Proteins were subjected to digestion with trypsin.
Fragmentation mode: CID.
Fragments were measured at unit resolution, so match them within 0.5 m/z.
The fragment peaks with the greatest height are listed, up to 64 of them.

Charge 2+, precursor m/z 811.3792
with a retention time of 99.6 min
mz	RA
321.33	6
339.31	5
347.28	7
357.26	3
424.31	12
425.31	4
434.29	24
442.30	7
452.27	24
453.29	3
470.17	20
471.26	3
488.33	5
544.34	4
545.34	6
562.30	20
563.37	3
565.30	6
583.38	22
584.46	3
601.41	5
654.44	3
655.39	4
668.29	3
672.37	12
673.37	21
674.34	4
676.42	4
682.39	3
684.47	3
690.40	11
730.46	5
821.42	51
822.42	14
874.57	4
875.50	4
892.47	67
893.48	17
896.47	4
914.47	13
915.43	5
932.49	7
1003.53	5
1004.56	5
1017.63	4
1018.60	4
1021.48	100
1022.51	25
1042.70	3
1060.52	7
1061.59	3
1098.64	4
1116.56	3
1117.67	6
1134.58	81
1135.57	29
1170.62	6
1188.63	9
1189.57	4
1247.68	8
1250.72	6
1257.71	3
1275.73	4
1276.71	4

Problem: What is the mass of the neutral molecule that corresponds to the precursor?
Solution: From (m/z − 1.00728) × 2 we get 1620.744 Da.

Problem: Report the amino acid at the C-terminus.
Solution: Arginine [R].

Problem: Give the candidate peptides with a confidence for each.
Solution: EGTSIIEAMQQSGDR [very strong, 99%]

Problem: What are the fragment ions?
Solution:
357.26 b4-H2O
434.29 y4
470.17 b5-H2O
488.33 b5
544.34 y5-H2O
545.34 y5-NH3
562.30 y5
563.37 y5 M+1
583.38 b6-H2O
584.46 b6-H2O M+1
601.41 b6
672.37 y6-H2O
673.37 y6-NH3
674.34 y6-NH3 M+1
690.40 y6
730.46 b7
821.42 y7
822.42 y7 M+1
875.50 y8-NH3
892.47 y8
893.48 y8 M+1
914.47 b9-H2O
915.43 b9-H2O M+1
932.49 b9
1003.53 y9-H2O
1004.56 y9-NH3
1021.48 y9
1022.51 y9 M+1
1060.52 b10
1061.59 b10 M+1
1116.56 y10-H2O
1134.58 y10
1135.57 y10 M+1
1170.62 b11-H2O
1188.63 b11
1189.57 b11 M+1
1247.68 y11
1257.71 b12-H2O
1275.73 b12
1276.71 b12 M+1

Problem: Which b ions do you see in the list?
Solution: b5, b6, b7, b9, b10, b11 and b12.

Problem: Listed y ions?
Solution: y4, y5, y6, y7, y8, y9, y10 and y11.

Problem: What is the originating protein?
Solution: NADH dehydrogenase (AZI87_02975, A0A162GIJ8, Bdellovibrio bacteriovorus), residues 15 to 29; it is shared, with other genes numbering 3.